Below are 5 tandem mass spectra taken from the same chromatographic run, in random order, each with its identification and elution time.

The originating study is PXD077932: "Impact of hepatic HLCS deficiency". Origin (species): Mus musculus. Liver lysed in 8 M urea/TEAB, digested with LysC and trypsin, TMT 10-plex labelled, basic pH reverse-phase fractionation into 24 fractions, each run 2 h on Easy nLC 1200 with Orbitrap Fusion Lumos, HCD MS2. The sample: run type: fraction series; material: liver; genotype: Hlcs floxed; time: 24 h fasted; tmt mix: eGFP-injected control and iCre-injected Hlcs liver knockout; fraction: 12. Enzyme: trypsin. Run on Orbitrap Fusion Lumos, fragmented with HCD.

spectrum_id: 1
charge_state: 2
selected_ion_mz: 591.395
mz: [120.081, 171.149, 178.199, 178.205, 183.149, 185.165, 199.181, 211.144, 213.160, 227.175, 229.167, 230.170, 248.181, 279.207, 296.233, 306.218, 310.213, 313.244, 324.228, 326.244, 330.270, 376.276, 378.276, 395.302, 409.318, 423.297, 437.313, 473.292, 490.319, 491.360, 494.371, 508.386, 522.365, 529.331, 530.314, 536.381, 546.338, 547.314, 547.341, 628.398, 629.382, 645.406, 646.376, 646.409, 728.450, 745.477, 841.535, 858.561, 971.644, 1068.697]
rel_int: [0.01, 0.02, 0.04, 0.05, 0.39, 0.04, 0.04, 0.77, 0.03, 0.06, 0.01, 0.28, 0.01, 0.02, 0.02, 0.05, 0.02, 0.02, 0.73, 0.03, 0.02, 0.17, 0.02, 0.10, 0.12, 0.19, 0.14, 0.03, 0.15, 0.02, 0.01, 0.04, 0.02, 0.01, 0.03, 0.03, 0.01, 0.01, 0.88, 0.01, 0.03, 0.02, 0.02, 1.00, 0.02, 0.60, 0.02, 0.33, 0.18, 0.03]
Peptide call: IPLLVVGNK[TMT6plex]
Estimated confidence: very high, 99%
Also possible: none in contention
Fragment annotation: 376.276 = y1; 490.319 = y2; 547.341 = y3; 646.409 = y4; 745.477 = y5; 858.561 = y6; 971.644 = y7; 1068.697 = y8; 211.144 = b2; 324.228 = b3; 437.313 = b4; 536.381 = b5; 473.292 = y2-NH3; 529.331 = y3-H2O; 530.314 = y3-NH3; 628.398 = y4-H2O; 629.382 = y4-NH3; 728.450 = y5-NH3; 841.535 = y6-NH3; 306.218 = b3-H2O; 183.149 = a2; 296.233 = a3; 409.318 = a4; 508.386 = a5; 185.165 = internal LV-CO; 199.181 = internal LL-CO; 213.160 = internal LV; 227.175 = internal LL; 326.244 = internal LLV; 423.297 = internal PLLV; 522.365 = internal PLLVV; 230.170 = intact tag
RT: 58.4 min

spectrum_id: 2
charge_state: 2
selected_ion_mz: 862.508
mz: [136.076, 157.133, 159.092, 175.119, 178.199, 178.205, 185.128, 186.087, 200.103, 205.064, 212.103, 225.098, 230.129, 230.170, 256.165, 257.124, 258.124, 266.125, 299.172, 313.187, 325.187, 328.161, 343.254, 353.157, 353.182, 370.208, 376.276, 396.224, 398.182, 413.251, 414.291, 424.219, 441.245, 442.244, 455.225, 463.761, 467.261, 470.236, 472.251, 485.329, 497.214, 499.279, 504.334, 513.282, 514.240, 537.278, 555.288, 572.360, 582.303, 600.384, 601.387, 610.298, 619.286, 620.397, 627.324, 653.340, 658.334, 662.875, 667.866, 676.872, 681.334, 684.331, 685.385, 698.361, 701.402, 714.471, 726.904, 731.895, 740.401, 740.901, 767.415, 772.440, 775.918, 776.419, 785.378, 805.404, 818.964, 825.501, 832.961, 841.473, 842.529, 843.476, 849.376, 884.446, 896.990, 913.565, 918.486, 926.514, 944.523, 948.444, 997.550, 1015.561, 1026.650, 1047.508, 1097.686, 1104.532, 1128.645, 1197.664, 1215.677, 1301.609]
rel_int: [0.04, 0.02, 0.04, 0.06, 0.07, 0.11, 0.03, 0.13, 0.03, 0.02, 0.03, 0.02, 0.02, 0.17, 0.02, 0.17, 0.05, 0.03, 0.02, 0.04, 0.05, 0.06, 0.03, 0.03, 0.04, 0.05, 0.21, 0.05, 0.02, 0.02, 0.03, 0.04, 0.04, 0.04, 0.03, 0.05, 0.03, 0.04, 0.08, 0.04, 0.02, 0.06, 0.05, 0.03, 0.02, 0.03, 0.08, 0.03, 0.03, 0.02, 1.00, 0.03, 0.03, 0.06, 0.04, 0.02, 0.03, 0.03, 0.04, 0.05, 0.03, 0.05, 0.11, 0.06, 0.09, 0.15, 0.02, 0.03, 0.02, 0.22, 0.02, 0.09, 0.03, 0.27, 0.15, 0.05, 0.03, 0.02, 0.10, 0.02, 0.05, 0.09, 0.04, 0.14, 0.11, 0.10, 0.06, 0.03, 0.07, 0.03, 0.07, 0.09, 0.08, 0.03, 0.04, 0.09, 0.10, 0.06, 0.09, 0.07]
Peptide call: ANAIAWALAQIPQK[TMT6plex]
Estimated confidence: very high, 99%
Also possible: none in contention
Fragment annotation: 376.276 = y1; 504.334 = y2; 601.387 = y3; 714.471 = y4; 842.529 = y5; 913.565 = y6; 1026.650 = y7; 1097.686 = y8; 186.087 = b2; 257.124 = b3; 370.208 = b4; 441.245 = b5; 627.324 = b6; 698.361 = b7; 825.501 = y5-NH3; 353.182 = b4-NH3; 424.219 = b5-NH3; 610.298 = b6-NH3; 681.334 = b7-NH3; 413.251 = a5; 256.165 = internal AIA; 299.172 = internal NAI; 313.187 = internal LAQ; 442.244 = internal AIAW; 467.261 = internal QIPQ; 159.092 = immonium W; 230.170 = intact tag
RT: 72.5 min

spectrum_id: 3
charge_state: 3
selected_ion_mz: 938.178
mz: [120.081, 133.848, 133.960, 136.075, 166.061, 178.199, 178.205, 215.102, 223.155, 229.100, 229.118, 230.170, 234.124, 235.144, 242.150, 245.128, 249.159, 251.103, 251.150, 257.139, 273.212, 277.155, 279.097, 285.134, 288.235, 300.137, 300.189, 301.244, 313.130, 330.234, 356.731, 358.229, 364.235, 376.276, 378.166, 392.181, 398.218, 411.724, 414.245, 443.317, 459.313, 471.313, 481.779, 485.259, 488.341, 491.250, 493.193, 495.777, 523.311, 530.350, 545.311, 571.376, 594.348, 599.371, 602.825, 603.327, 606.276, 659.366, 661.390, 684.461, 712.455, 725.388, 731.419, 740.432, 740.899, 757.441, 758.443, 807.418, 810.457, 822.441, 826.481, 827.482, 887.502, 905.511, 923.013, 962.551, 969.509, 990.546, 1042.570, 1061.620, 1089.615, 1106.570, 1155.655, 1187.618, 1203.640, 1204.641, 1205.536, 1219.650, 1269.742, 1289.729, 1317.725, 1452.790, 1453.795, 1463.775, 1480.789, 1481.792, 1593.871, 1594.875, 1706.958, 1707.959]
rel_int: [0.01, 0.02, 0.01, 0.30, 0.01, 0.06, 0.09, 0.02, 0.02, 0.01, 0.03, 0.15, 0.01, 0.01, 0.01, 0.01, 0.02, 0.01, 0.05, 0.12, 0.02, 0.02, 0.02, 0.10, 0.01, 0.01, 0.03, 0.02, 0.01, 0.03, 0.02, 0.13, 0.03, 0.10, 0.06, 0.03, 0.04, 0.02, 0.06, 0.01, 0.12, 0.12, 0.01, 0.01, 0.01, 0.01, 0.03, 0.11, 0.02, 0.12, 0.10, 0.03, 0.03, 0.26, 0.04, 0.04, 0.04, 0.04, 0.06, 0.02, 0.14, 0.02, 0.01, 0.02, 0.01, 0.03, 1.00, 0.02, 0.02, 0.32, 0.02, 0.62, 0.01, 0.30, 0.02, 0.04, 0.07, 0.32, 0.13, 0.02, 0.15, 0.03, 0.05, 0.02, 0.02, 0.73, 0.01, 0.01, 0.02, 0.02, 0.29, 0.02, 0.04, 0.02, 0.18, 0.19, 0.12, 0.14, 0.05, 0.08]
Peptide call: [TMT6plex]-QLQLDYVDLYLIHFPMAM[Oxidation]K[TMT6plex]
Estimated confidence: very high, 99%
Also possible: none in contention
Fragment annotation: 376.276 = y1; 523.311 = y2; 594.348 = y3; 725.388 = y4; 822.441 = y5; 411.724 = y5++; 969.509 = y6; 485.259 = y6++; 1106.570 = y7; 1219.650 = y8; 358.229 = b1; 471.313 = b2; 599.371 = b3; 712.455 = b4; 827.482 = b5; 990.546 = b6; 1089.615 = b7; 1204.641 = b8; 1317.725 = b9; 1480.789 = b10; 1593.871 = b11; 1706.958 = b12; 459.313 = y2-CH4SO; 530.350 = y3-CH4SO; 661.390 = y4-CH4SO; 758.443 = y5-CH4SO; 905.511 = y6-CH4SO; 1042.570 = y7-CH4SO; 1155.655 = y8-CH4SO; 810.457 = b5-NH3; 1187.618 = b8-NH3; 1463.775 = b10-NH3; 330.234 = a1; 443.317 = a2; 571.376 = a3; 684.461 = a4; 962.551 = a6; 1061.620 = a7; 1289.729 = a9; 1452.790 = a10; 215.102 = internal VD; 223.155 = internal IH-CO; 229.100 = internal PM; 229.118 = internal LD; 242.150 = internal LQ; 245.128 = internal FP; 249.159 = internal LY-CO; 251.103 = internal DY-CO; 251.150 = internal IH; 257.139 = internal HF-CO; 277.155 = internal LY; 279.097 = internal DY; 285.134 = internal HF; 300.137 = internal PMA; 364.235 = internal LIH; 378.166 = internal DYV; 392.181 = internal LDY; 398.218 = internal IHF; 491.250 = internal LDYV; 493.193 = internal DYVD; 120.081 = immonium F; 136.075 = immonium Y; 230.170 = intact tag; 1453.795 = a10 isotope; 1481.792 = b10 isotope; 1594.875 = b11 isotope; 1707.959 = b12 isotope
RT: 77.0 min

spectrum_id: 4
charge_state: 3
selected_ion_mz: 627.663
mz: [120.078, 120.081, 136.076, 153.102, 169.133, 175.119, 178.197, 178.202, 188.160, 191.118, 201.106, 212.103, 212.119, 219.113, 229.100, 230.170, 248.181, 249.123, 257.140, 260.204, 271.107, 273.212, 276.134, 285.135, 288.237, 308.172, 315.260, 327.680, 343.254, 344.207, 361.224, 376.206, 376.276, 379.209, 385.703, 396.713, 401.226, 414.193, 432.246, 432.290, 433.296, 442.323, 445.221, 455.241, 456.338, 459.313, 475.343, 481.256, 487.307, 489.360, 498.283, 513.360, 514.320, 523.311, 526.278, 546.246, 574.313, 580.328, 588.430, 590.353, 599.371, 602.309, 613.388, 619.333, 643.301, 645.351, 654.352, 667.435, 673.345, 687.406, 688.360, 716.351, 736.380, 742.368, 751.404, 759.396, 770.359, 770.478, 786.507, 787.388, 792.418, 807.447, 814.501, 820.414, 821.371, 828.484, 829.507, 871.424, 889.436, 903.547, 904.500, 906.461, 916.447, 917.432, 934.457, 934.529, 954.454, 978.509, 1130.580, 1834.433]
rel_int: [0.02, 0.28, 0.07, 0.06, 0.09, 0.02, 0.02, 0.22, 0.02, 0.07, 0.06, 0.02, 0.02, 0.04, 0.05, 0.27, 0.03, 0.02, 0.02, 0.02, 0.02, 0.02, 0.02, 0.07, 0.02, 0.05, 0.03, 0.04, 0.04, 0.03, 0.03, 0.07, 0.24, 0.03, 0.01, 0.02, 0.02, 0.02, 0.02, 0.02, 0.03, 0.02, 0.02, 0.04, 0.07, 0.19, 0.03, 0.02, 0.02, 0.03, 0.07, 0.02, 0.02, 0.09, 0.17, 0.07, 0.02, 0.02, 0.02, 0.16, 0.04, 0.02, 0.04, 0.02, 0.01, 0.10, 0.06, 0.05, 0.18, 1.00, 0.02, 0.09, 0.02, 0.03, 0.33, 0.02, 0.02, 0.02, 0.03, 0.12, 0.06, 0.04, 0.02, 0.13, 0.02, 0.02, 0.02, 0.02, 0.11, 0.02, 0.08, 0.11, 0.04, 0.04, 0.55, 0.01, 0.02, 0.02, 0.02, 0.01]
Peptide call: FAGLHFFNPVPMM[Oxidation]K[TMT6plex]
Estimated confidence: very high, 98%
Also possible: none in contention
Fragment annotation: 376.276 = y1; 523.311 = y2; 654.352 = y3; 327.680 = y3++; 751.404 = y4; 376.206 = y4++; 219.113 = b2; 276.134 = b3; 526.278 = b5; 673.345 = b6; 820.414 = b7; 934.457 = b8; 1130.580 = b10; 459.313 = y2-CH4SO; 590.353 = y3-CH4SO; 687.406 = y4-CH4SO; 344.207 = y4-CH4SO++; 916.447 = b8-H2O; 917.432 = b8-NH3; 191.118 = a2; 498.283 = a5; 645.351 = a6; 792.418 = a7; 906.461 = a8; 308.172 = internal GLH; 379.209 = internal AGLH; 455.241 = internal GLHF; 546.246 = internal HFFN; 120.081 = immonium F; 230.170 = intact tag
RT: 65.2 min

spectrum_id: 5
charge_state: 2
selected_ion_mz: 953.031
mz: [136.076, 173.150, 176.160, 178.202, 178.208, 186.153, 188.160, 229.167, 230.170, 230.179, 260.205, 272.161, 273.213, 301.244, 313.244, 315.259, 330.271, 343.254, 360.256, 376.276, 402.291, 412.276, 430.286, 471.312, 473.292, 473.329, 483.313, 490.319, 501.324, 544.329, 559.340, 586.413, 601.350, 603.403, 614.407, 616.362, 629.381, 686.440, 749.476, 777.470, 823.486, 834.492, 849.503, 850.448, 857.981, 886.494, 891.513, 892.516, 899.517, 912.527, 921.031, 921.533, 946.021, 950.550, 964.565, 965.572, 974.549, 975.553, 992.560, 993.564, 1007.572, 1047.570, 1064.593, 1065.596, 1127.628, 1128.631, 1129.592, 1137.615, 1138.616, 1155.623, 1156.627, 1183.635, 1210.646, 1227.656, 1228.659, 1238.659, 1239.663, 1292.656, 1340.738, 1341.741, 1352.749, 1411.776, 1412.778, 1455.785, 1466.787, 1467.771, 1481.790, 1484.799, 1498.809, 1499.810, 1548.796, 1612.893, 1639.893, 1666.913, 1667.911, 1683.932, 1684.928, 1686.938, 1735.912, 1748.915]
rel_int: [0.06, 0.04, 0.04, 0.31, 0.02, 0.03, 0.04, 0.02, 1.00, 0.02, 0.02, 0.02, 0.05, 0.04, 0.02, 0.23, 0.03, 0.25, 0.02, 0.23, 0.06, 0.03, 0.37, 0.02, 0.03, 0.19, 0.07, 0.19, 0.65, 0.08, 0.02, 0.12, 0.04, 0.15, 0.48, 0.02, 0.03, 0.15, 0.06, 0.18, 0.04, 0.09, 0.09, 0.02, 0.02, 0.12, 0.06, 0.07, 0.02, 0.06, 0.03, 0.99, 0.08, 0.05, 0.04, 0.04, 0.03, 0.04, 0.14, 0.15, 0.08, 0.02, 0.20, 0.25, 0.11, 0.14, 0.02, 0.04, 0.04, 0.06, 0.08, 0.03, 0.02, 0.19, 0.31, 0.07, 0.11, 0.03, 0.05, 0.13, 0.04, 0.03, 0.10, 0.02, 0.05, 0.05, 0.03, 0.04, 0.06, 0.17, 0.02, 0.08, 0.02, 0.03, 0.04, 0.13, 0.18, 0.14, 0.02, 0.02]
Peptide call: [TMT6plex]-LSAIYGGTYM[Oxidation]LNK[TMT6plex]
Estimated confidence: very high, 99%
Also possible: none in contention
Fragment annotation: 376.276 = y1; 490.319 = y2; 603.403 = y3; 343.254 = b1; 430.286 = b2; 501.324 = b3; 614.407 = b4; 777.470 = b5; 834.492 = b6; 891.513 = b7; 992.560 = b8; 1155.623 = b9; 473.292 = y2-NH3; 686.440 = y4-CH4SO; 849.503 = y5-CH4SO; 950.550 = y6-CH4SO; 1007.572 = y7-CH4SO; 1064.593 = y8-CH4SO; 1227.656 = y9-CH4SO; 1340.738 = y10-CH4SO; 1411.776 = y11-CH4SO; 1498.809 = y12-CH4SO; 412.276 = b2-H2O; 483.313 = b3-H2O; 974.549 = b8-H2O; 1137.615 = b9-H2O; 1238.659 = b10-CH4SO; 315.259 = a1; 402.291 = a2; 473.329 = a3; 586.413 = a4; 749.476 = a5; 964.565 = a8; 1127.628 = a9; 921.031 = precursor-CH4SO++; 272.161 = internal SAI; 136.076 = immonium Y; 230.170 = intact tag; 965.572 = a8 isotope; 993.564 = b8 isotope; 1065.596 = y8-CH4SO isotope; 1128.631 = a9 isotope; 1138.616 = b9-H2O isotope; 1156.627 = b9 isotope
RT: 62.0 min